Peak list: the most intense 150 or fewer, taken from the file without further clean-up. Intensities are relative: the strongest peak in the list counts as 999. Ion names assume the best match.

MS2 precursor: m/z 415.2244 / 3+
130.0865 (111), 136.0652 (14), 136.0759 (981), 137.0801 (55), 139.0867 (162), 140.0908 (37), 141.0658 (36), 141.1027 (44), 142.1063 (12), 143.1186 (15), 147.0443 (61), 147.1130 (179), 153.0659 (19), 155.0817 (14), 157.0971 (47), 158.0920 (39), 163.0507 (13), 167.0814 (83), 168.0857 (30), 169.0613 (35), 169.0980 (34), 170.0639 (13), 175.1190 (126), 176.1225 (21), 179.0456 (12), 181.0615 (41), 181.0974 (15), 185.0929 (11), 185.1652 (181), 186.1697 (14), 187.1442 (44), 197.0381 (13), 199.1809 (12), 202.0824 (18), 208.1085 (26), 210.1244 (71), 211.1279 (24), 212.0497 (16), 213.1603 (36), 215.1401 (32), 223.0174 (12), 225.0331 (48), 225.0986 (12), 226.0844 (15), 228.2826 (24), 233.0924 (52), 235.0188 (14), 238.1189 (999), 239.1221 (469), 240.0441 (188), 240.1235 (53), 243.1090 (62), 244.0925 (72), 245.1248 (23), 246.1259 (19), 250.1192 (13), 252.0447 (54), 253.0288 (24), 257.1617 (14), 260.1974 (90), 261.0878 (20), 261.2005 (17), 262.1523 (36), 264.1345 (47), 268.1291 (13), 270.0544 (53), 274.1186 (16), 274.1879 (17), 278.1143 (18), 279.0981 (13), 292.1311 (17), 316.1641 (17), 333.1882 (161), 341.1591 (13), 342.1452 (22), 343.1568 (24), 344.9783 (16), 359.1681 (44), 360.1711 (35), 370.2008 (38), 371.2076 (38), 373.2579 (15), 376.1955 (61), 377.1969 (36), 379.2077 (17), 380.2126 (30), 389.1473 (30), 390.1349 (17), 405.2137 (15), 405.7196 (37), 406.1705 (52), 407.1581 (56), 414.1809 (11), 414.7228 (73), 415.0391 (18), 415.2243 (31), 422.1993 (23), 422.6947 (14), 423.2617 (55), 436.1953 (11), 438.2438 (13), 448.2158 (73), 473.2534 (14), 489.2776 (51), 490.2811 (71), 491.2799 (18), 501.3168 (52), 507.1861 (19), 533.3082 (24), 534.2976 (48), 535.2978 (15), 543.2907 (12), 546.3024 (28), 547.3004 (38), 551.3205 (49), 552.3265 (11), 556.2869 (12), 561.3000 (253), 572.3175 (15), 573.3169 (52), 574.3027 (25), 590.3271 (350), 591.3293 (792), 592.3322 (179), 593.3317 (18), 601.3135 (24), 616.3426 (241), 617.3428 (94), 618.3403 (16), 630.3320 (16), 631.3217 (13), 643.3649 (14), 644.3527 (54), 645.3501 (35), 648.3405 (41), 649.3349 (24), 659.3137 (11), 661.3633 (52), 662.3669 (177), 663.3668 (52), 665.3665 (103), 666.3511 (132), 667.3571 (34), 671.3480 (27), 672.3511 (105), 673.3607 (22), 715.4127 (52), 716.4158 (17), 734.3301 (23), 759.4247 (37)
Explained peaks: y1 +K 147.1130; y2 +L 260.1974; y3(2+) +L 187.1442; y7(2+) 438.2438; b2 +(pyro)-QG 169.0613; b7 734.3301; b8(2+) +H 436.1953; y1-NH3 130.0865; y8-NH3(2+) 473.2534; b3-H2O 264.1345; a2 141.0658; parent(3+) 415.2243; y2 iso1 261.2005
Proposed peptide: (pyro)-QGLSHNNHLLK (prob. 85%) or something unlisted (prob. 15%)
Error: +3.6 ppm; Matched intensity: 7%; Protein: Peptidase M14 domain-containing protein (101740426, A0A8R2R947); Residues whose order the peaks leave open: Q1-G2, L3-S4, H5-N7
Probably co-isolated: LVDQVVR [z=2] - y1 175.1190; b2 213.1603; y2 274.1879; y3 373.2579; y4 501.3168; y5 616.3426; y6 715.4127

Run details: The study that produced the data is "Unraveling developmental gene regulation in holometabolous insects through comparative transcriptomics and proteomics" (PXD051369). Sample source (organism): Bombyx mori. The peptides result from digestion with trypsin. Acquisition details: instrument Orbitrap Exploris 480, fragmentation HCD.